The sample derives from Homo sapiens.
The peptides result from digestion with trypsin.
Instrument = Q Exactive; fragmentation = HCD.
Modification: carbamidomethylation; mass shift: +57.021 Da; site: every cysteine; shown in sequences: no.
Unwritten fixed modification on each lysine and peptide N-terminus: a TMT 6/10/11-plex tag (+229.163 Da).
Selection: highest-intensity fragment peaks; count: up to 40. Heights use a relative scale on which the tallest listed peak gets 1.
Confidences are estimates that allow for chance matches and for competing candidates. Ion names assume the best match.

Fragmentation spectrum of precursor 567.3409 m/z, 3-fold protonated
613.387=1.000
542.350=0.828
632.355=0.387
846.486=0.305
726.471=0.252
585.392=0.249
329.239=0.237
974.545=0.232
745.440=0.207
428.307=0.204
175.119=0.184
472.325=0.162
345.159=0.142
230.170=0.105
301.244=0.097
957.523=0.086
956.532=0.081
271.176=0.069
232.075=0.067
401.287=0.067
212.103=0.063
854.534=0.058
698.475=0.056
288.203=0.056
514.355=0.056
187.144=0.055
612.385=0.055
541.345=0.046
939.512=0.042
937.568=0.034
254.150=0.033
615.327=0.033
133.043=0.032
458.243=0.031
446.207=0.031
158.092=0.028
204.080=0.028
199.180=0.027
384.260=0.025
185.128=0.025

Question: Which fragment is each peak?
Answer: 133.043 immonium C(cam) | 158.092 y1-NH3 | 175.119 y1 | 185.128 internal AL | 204.080 internal CA-CO | 230.170 tag ion | 232.075 internal CA | 271.176 y2-NH3 | 288.203 y2 | 301.244 a1 | 329.239 b1 | 345.159 internal LCA | 384.260 y3-NH3 | 401.287 y3 | 428.307 b2 | 446.207 internal TLCA | 458.243 internal LCAL | 472.325 y4 | 514.355 a3 | 542.350 b3 | 585.392 a4 | 613.387 b4 | 615.327 y5-NH3 | 632.355 y5 | 698.475 a5 | 726.471 b5 | 745.440 y6 | 846.486 y7 | 854.534 b6 | 937.568 b7-H2O | 956.532 y8-H2O | 957.523 y8-NH3 | 974.545 y8

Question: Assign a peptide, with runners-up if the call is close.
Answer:
* VVNALQTLCALIR - almost certain

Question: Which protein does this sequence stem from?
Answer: Armadillo-like helical domain-containing protein 3 (ARMH3, Q5T2E6), residues 97 to 109.

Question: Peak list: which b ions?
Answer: b1, b2, b3, b4, b5 and b6.

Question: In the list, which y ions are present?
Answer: y1, y2, y3, y4, y5, y6, y7 and y8.

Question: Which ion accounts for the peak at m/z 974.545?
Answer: Peak m/z 974.545 -> y8: the last 8 residues (QTLCALIR), charge 1+.